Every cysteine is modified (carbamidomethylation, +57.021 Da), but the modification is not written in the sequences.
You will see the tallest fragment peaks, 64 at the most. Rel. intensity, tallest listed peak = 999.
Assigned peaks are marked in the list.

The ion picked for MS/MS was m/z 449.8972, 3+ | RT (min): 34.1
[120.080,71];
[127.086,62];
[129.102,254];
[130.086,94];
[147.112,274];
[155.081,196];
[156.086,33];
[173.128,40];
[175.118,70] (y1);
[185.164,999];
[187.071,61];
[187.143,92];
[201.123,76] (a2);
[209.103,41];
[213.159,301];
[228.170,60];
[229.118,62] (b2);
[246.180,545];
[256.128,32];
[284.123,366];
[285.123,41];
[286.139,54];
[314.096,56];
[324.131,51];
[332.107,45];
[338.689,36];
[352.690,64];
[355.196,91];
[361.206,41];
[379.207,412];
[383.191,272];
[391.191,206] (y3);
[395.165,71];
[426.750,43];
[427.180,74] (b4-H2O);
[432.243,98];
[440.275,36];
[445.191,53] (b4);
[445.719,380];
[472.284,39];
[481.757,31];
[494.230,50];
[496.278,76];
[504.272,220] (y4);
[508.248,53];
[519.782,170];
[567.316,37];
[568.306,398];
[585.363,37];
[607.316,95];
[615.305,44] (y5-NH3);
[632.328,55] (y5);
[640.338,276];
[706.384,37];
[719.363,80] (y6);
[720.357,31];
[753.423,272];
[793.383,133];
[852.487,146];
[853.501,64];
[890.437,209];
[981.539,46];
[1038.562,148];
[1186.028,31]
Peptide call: IDESIASQLSER - 90%
Modified residues: none | Formula: C55H94N16O23 | Precursor mass error: +1.5 ppm | Explained intensity: 11% | Backbone bonds with an ion: 7 of 11 | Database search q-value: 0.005 | Protein: Eukaryotic translation initiation factor 3 subunit L (eif-3.L, Q95QW0) | Location: 354-365 | Residues the ladder does not order: I1-D2, E3-S4, I5-A6, S10-E11

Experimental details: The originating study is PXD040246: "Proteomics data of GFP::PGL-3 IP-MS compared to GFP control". The sample material stems from Caenorhabditis elegans. Sample details: material: embryos; treatment: heat stress (26 °C); extract: GFP-Trap immunoprecipitation. The protease here was trypsin. Instrument: Orbitrap Exploris 480, HCD.